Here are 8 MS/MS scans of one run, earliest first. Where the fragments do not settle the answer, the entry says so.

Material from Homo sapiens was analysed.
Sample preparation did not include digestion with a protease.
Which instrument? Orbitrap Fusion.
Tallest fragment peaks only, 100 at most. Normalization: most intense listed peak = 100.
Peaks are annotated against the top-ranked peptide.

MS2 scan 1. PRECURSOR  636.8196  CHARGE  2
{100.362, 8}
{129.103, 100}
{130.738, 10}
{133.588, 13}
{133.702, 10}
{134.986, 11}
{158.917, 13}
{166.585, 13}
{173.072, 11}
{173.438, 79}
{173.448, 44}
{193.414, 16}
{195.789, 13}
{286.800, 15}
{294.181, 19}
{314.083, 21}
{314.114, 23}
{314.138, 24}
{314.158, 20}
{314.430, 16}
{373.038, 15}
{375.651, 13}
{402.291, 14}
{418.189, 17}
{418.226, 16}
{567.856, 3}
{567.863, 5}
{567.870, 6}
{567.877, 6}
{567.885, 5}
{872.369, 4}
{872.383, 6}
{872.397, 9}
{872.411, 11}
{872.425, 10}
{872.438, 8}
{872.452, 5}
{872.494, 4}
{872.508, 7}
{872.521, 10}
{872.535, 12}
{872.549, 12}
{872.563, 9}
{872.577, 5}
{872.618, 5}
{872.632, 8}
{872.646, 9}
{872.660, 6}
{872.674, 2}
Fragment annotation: no assignments
Best hit: no reliable match

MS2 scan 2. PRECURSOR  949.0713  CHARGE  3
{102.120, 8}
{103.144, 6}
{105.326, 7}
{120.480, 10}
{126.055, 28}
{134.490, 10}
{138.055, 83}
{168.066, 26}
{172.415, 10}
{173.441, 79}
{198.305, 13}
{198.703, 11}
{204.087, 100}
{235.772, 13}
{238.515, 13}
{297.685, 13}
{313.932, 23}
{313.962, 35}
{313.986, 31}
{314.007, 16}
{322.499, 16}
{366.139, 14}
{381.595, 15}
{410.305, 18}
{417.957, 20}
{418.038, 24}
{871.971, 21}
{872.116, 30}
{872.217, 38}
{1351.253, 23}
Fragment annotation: no assignments
Best hit: none found

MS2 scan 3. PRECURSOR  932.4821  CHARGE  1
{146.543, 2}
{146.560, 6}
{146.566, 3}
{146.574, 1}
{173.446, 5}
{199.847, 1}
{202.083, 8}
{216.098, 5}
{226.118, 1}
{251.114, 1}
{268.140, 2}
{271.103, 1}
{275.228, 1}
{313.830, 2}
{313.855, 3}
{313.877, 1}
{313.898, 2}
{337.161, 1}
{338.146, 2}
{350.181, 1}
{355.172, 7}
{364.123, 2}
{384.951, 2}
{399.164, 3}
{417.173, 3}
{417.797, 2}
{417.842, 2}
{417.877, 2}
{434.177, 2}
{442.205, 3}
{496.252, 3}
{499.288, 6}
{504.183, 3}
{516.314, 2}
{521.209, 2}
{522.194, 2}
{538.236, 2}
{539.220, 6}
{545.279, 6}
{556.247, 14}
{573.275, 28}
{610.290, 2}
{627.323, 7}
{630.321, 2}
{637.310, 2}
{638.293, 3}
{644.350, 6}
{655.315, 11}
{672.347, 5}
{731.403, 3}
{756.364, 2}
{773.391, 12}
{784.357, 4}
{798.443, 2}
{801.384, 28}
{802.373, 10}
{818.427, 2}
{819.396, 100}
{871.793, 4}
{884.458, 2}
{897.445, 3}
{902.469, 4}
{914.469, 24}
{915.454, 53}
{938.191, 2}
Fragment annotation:
ion	m/z
y4	516.314
y6	731.403
y7	818.427
b2	202.083
b4	417.173
b5	573.275
b6	672.347
b7	801.384
y4-NH3	499.288
b4-H2O	399.164
b5-NH3	556.247
b6-NH3	655.315
b7-NH3	784.357
a5	545.279
a6	644.350
a7	773.391
precursor-H2O	914.469
precursor-NH3	915.454
internal-SQ	216.098
Best hit: NSSQRVEL 0.95
Molecular formula: C37H65N13O15; Source protein: Probable ATP-dependent RNA helicase DDX6 (DDX6, P26196); Taxon: Homo sapiens

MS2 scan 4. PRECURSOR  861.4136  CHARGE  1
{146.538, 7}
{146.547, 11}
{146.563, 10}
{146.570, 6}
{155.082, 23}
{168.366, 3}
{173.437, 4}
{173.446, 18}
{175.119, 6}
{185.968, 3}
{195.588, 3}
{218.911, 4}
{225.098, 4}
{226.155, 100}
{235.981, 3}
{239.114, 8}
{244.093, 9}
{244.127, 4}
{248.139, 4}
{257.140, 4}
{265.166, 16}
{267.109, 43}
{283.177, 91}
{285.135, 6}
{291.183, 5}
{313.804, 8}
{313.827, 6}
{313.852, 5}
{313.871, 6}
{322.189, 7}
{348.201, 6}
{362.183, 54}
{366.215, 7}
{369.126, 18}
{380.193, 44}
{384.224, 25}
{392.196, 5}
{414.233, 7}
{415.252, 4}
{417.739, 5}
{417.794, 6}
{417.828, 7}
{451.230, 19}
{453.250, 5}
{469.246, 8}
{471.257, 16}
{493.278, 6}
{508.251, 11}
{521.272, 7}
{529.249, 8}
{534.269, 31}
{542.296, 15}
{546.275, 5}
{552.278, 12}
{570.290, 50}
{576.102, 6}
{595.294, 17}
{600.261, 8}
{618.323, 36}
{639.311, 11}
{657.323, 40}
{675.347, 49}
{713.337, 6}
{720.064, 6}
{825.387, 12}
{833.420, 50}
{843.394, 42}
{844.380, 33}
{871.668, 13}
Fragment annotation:
ion	m/z
y4	521.272
y5	618.323
y6	675.347
b3	244.093
b5	469.246
b6	570.290
b7	657.323
b5-H2O	451.230
b6-H2O	552.278
b7-H2O	639.311
a6	542.296
precursor-H2O	843.394
precursor-NH3	844.380
internal-GPK	283.177
internal-GPKT	384.224
internal-PKTS	414.233
Best hit: GEGPKTSW 0.95
Molecular formula: C38H56N10O13; Source protein: Cellular retinoic acid-binding protein 2 (CRABP2, P29373); Taxon: Homo sapiens

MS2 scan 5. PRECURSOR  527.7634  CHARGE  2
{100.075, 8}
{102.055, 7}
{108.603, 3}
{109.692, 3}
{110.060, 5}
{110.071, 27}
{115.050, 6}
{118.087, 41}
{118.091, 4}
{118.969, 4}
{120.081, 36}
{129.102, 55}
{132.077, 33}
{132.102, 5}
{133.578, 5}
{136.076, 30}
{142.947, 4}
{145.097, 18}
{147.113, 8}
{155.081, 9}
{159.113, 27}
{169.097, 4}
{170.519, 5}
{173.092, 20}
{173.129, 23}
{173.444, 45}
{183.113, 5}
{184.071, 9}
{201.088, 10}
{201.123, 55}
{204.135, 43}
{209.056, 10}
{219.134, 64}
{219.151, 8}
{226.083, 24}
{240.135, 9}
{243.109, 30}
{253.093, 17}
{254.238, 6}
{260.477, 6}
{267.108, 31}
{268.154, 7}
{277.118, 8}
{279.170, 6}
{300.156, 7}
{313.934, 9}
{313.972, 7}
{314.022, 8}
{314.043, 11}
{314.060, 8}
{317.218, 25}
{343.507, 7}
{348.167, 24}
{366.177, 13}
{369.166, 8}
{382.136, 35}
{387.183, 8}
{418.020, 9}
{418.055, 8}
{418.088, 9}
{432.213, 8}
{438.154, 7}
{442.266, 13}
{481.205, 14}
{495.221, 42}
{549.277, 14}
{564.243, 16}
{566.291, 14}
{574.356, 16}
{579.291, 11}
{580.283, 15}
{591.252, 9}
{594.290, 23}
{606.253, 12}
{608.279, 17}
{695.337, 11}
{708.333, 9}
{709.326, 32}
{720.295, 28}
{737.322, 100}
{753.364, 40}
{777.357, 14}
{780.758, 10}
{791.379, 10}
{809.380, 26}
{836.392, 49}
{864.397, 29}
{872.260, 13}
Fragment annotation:
ion	m/z
y1	118.087
y2	219.134
b2	243.109
b5	608.279
b6	737.322
b6^2+	369.166
b7	836.392
y1-H2O	100.075
y2-H2O	201.123
y5-H2O	566.291
b2-NH3	226.083
b5-NH3	591.252
b6-NH3	720.295
a5	580.283
a6	709.326
internal-IDH	366.177
internal-DHE	382.136
internal-DHEV	481.205
internal-IDHE	495.221
imm(E)	102.055
imm(H)	110.071
Best hit: NQIDHEVTV 0.90
Molecular formula: C44H71N13O17; Source protein: Midasin (MDN1, Q9NU22); Taxon: Homo sapiens

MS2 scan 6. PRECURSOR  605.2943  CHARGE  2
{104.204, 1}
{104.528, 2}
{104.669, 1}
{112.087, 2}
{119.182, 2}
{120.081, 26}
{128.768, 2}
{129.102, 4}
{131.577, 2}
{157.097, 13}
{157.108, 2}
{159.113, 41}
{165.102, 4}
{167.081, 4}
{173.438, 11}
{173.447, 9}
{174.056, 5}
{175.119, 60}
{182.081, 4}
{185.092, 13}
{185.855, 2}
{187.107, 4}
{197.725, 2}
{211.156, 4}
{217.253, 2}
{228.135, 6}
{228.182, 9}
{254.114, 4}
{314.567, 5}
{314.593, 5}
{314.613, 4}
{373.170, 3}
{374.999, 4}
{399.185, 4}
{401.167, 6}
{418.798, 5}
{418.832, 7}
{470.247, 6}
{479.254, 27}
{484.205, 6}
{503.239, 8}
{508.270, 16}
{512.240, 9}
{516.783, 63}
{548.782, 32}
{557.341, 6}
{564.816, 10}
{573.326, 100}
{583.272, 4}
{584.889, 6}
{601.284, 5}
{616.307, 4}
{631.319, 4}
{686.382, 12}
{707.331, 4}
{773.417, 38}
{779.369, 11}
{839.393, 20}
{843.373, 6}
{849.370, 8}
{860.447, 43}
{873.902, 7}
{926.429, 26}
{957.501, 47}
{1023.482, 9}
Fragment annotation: no assignments
Best hit: no confident match

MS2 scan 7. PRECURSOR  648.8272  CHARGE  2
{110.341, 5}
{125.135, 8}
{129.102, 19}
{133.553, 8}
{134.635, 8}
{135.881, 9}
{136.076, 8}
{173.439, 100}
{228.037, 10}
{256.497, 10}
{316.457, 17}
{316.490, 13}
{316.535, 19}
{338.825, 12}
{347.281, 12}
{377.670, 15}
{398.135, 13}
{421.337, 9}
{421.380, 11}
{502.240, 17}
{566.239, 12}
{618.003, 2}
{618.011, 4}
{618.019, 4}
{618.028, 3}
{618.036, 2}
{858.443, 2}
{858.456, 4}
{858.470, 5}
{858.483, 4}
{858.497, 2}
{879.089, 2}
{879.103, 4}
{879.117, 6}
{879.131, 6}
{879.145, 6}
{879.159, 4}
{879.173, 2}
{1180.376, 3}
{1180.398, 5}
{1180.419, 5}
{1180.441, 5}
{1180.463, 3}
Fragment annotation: no assignments
Best hit: not identified

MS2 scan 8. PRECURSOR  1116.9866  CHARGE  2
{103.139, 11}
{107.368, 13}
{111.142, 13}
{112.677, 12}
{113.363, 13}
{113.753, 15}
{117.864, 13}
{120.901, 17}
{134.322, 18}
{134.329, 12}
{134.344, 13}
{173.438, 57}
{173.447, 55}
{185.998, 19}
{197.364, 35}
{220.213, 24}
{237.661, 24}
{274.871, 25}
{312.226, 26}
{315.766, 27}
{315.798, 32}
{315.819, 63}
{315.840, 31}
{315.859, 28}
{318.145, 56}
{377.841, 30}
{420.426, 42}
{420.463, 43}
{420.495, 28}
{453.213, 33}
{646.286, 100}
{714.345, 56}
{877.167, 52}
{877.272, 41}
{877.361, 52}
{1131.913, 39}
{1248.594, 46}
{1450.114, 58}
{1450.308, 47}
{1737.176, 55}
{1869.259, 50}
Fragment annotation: no assignments
Best hit: none found